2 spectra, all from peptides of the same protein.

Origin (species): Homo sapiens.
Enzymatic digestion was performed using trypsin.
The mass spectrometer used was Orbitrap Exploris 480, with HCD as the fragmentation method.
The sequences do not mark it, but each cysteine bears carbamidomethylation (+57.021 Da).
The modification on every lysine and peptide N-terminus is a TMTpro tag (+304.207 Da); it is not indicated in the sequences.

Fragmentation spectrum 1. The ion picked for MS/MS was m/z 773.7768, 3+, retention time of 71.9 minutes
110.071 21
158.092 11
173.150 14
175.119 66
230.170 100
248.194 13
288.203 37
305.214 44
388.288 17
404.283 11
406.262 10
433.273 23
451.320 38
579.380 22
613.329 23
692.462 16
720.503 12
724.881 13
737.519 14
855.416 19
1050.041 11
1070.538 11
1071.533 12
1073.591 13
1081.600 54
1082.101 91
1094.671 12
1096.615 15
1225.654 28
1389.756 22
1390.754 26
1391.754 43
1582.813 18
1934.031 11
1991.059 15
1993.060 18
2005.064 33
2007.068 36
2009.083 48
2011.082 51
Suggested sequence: KLEDECSELKR
P(correct): 99%
Identified fragments: y1-17 = 158.092, y1 = 175.119, tag ion = 305.214, y7(2+) = 613.329, y3 = 720.503, b1 = 737.519, b4 = 1094.671, y6 = 1096.615, y7 = 1225.654, y10 = 1582.813

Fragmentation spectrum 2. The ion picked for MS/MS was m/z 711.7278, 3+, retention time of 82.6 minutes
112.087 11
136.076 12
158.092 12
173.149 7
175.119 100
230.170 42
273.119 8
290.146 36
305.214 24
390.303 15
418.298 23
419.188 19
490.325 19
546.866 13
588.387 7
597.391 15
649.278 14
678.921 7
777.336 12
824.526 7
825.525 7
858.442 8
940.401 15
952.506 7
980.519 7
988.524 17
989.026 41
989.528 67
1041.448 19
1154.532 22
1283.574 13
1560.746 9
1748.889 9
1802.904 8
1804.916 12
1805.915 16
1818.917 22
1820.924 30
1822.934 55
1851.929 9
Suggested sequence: IKELTYQTEEDR
P(correct): 99%
Identified fragments: imm. R-17 = 112.087, imm. Y = 136.076, y1-17 = 158.092, y1 = 175.119, y2-17 = 273.119, y2 = 290.146, tag ion = 305.214, a1 = 390.303, b1 = 418.298, y3 = 419.188, b3(2+) = 490.325, b4(2+) = 546.866, b5-18(2+) = 588.387, b5(2+) = 597.391, y5 = 649.278, b6(2+) = 678.921, y6 = 777.336, y11(2+) = 858.442, y7 = 940.401, y8 = 1041.448, y9 = 1154.532, y10 = 1283.574

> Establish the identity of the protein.
Myosin-7 (MYH7, P12883).